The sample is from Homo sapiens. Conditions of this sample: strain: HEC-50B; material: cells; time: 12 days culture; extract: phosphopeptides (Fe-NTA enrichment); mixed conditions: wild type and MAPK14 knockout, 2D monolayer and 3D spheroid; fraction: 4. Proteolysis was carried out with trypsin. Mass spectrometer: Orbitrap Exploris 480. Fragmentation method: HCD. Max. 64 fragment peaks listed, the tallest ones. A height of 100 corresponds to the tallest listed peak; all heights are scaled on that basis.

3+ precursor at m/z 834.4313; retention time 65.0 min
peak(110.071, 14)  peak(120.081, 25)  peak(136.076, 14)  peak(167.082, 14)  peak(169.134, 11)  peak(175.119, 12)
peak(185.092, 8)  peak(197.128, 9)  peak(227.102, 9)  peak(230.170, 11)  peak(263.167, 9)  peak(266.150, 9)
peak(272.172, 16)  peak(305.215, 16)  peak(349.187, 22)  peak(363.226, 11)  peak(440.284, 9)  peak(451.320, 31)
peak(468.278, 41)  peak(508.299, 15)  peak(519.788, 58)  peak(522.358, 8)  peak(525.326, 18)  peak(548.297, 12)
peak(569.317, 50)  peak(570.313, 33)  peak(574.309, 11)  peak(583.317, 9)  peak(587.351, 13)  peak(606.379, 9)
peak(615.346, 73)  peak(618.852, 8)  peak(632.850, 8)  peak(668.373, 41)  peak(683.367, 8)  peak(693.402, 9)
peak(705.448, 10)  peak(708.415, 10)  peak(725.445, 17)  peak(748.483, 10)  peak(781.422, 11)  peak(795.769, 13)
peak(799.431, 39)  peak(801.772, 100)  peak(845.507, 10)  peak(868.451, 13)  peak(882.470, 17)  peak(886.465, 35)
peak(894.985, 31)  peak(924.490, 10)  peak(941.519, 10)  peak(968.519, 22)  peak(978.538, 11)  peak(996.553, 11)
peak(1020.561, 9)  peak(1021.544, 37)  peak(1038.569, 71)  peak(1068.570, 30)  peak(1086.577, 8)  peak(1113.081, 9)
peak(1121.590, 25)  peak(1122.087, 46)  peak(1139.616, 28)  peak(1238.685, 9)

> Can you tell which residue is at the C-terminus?
R (arginine).

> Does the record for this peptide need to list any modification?
Yes, list a TMTpro tag on the N-terminus and phosphorylation on S7.

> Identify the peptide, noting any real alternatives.
- [TMTpro]-YFPSSLS[Phospho]PVTPSESLPRPR [0.99]

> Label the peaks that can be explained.
175.119 is y1 +R, 272.172 is y2 +P, 525.326 is y4 +PR, 263.167 is y4 2+, 725.445 is y6 +SL, 363.226 is y6 2+, 941.519 is y8 +SE, 1038.569 is y9 +P, 519.788 is y9 2+, 1139.616 is y10 +T, 570.313 is y10 2+, 1238.685 is y11 +V, 668.373 is y12 2+ +P, 468.278 is b1 +[TMTpro]-Y, 615.346 is b2 +F, 799.431 is b4 +PS, 886.465 is b5 +S, 508.299 is y4-NH3, 708.415 is y6-NH3, 924.490 is y8-NH3, 1020.561 is y9-H2O, 1021.544 is y9-NH3, 894.985 is y17-H3PO4 2+, 968.519 is y18-H3PO4 2+, 781.422 is b4-H2O, 868.451 is b5-H2O, 1068.570 is b7-H3PO4, 440.284 is a1, 587.351 is a2, 801.772 is prec-H3PO4 3+, 167.082 is internal-PS-H2O, 169.134 is internal-PV-CO, 185.092 is internal-PS, 197.128 is internal-PV, 120.081 is immonium F, 136.076 is immonium Y, 305.215 is intact tag

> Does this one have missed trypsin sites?
Zero missed sites.

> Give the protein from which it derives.
CXXC-type zinc finger protein 1 (CXXC1, Q9P0U4), residues 218 to 236.

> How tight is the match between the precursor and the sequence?
theoretical_mz=834.4302; error=+1.3 ppm.